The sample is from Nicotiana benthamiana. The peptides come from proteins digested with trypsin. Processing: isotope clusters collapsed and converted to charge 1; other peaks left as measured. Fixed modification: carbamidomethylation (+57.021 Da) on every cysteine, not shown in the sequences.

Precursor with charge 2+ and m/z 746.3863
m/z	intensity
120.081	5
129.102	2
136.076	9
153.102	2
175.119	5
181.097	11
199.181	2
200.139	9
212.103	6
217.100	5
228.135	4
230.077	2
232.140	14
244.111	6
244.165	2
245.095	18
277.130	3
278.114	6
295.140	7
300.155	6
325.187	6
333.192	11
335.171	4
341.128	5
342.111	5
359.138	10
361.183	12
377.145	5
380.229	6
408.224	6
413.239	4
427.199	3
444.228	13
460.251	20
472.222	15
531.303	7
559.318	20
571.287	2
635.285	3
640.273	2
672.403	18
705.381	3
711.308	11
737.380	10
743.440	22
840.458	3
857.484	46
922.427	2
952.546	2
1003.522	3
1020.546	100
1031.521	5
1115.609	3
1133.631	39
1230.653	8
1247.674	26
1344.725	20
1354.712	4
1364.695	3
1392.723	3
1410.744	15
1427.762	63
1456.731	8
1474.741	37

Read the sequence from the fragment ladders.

Precursor m/z = 746.3863, charge = 2+, neutral mass = 1490.758 Da.

Start at 19.018 (water plus a proton) and follow the y series from the C-terminus:
y1 175.119: +156.101 = R
y2 232.140: +57.021 = G
y3 361.183: +129.043 = a gap consistent with E
y4 460.251: +99.068 = V
y5 559.318: +99.067 = V
y6 672.403: +113.085 = L/I
y7 743.440: +71.037 = A
y8 857.484: +114.044 = N
y9 1020.546: +163.062 = Y
y10 1133.631: +113.085 = L/I
y11 1247.674: +114.043 = N
y12 1344.725: +97.051 = P
From the end of the y ladder to the whole peptide (MH+): 147.04 = M(+15.99)

b series, read from the N-terminus, beginning at a proton (1.007):
b2 245.095: +244.088 = a gap that may be D + E, or M(+15.99) + P (this step gives no order)
b3 359.138: +114.043 = N
b4 472.222: +113.084 = L/I
b5 635.285: +163.063 = Y

Sequence with mass gaps: M(+15.99)PNLYNALVV(129.043 Da)GR. Mass does not tell L from I, so L stands for either.

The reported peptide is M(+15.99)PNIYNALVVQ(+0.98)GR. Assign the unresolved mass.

- Q(+0.98): calculated 129.043, observed 129.043
The peptide's calculated mass is 1490.755 Da.

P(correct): 0.98
Peaks accounted for: y1 +R 175.119; y2 +G 232.140; y3 +Q(+0.98) 361.183; y4 +V 460.251; y5 +V 559.318; y6 +L 672.403; y7 +A 743.440; y8 +N 857.484; y9 +Y 1020.546; y10 +I 1133.631; y11 +N 1247.674; y12 +P 1344.725; b2 +M(+15.99)P 245.095; b3 +N 359.138; b4 +I 472.222; b5 +Y 635.285; y8-NH3 840.458; y9-NH3 1003.522; y11-NH3 1230.653; b2-CH4SO 181.097; b3-CH4SO 295.140; b3-H2O 341.128; b3-NH3 342.111; b4-CH4SO 408.224; b5-CH4SO 571.287; a2 217.100; a4 444.228; precursor-H2O++ 737.380; NI-CO internal 200.139; PN internal 212.103; NI internal 228.135; YN internal 278.114; PNI internal 325.187; immonium Y 136.076